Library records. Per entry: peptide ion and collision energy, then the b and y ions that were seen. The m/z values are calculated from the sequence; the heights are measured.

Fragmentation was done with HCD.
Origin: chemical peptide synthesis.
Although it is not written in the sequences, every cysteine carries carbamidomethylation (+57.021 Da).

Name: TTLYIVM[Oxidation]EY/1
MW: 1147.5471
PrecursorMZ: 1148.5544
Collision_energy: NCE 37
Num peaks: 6
182.081 6 y1
203.103 47 b2
316.187 100 b3
458.159 18 y3
479.250 47 b4
592.334 6 b5

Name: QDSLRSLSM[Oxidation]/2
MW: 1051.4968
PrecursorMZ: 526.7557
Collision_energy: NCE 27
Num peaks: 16
166.053 91 y1
244.093 20 b2
253.085 100 y2
331.125 4 b3
366.169 4 y3
405.213 4 y7^2+
444.233 3 b8^2+
453.201 6 y4
600.310 4 b5
609.302 27 y5
687.342 3 b6
722.387 11 y6
800.426 25 b7
809.419 52 y7
887.458 21 b8
924.445 23 y8

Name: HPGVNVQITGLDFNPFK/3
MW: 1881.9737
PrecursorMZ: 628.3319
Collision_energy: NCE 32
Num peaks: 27
147.113 9 y1
235.119 31 b2
253.130 5 b5^2+
292.140 2 b3
294.181 7 y2
302.664 30 b6^2+
366.693 16 b7^2+
391.234 61 y3
423.235 4 b8^2+
473.759 6 b9^2+
505.252 93 b5
519.766 4 y9^2+
604.320 45 b6
616.325 1 b12^2+
652.345 35 y5
732.379 100 b7
767.372 51 y6
845.463 24 b8
880.456 22 y7
937.478 69 y8
946.510 3 b9
1003.532 10 b10
1038.526 69 y9
1116.616 2 b11
1151.609 22 y10
1231.643 1 b12
1279.668 1 y11

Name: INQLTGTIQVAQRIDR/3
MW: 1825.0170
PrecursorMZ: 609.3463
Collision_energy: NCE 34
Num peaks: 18
175.119 22 y1
228.134 15 b2
290.146 1 y2
356.193 17 b3
379.717 1 y6^2+
403.230 2 y3
469.277 2 b4
493.281 6 y8^2+
549.823 7 y9^2+
600.346 9 y10^2+
628.857 43 y11^2+
679.381 100 y12^2+
735.923 58 y13^2+
758.427 1 y6
799.952 39 y14^2+
841.478 1 b8
856.974 21 y15^2+
969.536 2 b9

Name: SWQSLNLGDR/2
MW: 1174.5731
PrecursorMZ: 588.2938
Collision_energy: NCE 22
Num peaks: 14
175.119 2 y1
274.119 92 b2
347.167 23 y3
402.177 27 b3
451.738 40 y8^2+
489.209 12 b4
544.778 8 y9^2+
574.294 43 y5
602.293 7 b5
687.378 18 y6
774.410 100 y7
829.420 7 b7
886.442 3 b8
902.469 99 y8

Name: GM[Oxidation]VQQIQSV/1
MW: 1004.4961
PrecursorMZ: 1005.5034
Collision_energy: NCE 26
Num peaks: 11
205.064 12 b2
304.133 13 b3
333.177 6 y3
432.191 22 b4
446.261 3 y4
560.250 51 b5
574.320 16 y5
673.334 100 b6
702.378 10 y6
801.392 32 b7
888.424 22 b8

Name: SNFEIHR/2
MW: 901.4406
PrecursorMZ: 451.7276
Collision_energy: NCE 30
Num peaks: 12
175.119 41 y1
202.082 73 b2
312.178 41 y2
349.151 10 b3
351.190 24 y5^2+
408.212 7 y6^2+
425.262 73 y3
478.193 5 b4
554.305 77 y4
591.277 4 b5
701.373 100 y5
815.416 4 y6

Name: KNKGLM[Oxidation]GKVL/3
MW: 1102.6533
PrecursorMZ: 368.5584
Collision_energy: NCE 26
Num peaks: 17
132.102 100 y1
186.124 29 b3^2+
231.170 26 y2
243.145 15 b2
271.176 7 b5^2+
282.165 6 y5^2+
371.240 7 b3
373.205 6 b7^2+
416.287 26 y4
431.265 23 y8^2+
437.252 50 b8^2+
486.787 35 b9^2+
488.286 95 y9^2+
541.346 7 b5
563.322 28 y5
733.428 30 y7
745.403 33 b7

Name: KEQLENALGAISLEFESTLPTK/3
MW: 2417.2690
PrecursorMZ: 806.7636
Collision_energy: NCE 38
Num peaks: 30
147.113 17 y1
248.160 16 y2
258.145 5 b2
345.213 100 y3
371.690 4 b6^2+
386.203 5 b3
407.209 10 b7^2+
458.297 18 y4
463.751 2 b8^2+
492.261 7 b9^2+
499.287 6 b4
527.780 4 b10^2+
559.345 6 y5
627.838 2 b12^2+
628.330 10 b5
646.377 18 y6
742.373 10 b6
775.420 13 y7
813.410 30 b7
922.488 24 y8
926.494 13 b8
983.516 20 b9
1037.539 8 b19^2+
1051.531 15 y9
1054.553 38 b10
1164.615 6 y10
1167.637 6 b11
1251.647 11 y11
1254.669 2 b12
1364.731 2 y12

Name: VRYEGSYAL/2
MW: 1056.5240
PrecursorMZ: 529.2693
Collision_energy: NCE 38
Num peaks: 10
132.102 85 y1
203.139 39 y2
256.177 10 b2
346.672 2 b6^2+
419.240 3 b3
548.283 21 b4
605.304 15 b5
692.336 100 b6
855.400 81 b7
926.437 27 b8

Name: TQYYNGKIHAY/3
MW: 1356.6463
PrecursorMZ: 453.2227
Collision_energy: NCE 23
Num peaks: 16
182.081 6 y1
230.114 26 b2
253.118 6 y2
344.692 1 y6^2+
390.177 2 y3
393.177 2 b3
401.714 4 y7^2+
483.246 13 y8^2+
503.261 3 y4
553.275 4 b9^2+
564.777 100 y9^2+
588.793 3 b10^2+
628.807 11 y10^2+
688.378 3 y6
802.421 6 y7
965.484 1 y8